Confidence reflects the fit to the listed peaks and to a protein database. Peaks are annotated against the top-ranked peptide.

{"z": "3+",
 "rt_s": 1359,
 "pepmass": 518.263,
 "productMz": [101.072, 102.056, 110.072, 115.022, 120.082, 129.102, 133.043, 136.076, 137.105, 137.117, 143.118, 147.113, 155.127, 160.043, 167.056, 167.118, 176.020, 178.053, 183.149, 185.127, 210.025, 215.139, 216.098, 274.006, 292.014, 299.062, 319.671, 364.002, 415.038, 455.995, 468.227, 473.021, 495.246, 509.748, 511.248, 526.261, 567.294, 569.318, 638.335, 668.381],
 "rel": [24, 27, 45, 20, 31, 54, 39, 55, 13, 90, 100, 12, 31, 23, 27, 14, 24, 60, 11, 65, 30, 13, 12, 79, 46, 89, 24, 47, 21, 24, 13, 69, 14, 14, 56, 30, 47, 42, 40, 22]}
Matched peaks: y1 +K(+8) = 155.127, y5 = 569.318, y6 +V = 668.381, b4 = 468.227, b5 +V = 567.294, b6 +A = 638.335, b6(2+) = 319.671, y1-H2O = 137.117, immonium Q = 101.072, immonium C(cam) = 133.043
Peptide: M(ox)R(+10)PGVAC(cam)SVSQAQK(+8) (0.80); alternatively MR(+10)P(ox)GVAC(cam)SVSQAQK(+8) (0.05)

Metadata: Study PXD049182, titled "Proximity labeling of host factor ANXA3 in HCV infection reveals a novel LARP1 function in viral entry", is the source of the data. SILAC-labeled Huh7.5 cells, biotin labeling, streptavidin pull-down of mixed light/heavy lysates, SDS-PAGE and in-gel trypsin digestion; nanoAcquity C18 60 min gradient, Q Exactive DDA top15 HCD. Experimental condition: organism: Homo sapiens; hepatitis C virus; strain: Huh7.5; material: cell lysate streptavidin pull-down; extract: biotinylated proteins, streptavidin enrichment, in-gel trypsin digest. The proteins had been digested by trypsin. The instrument in this experiment was Q Exactive; ions were fragmented by HCD.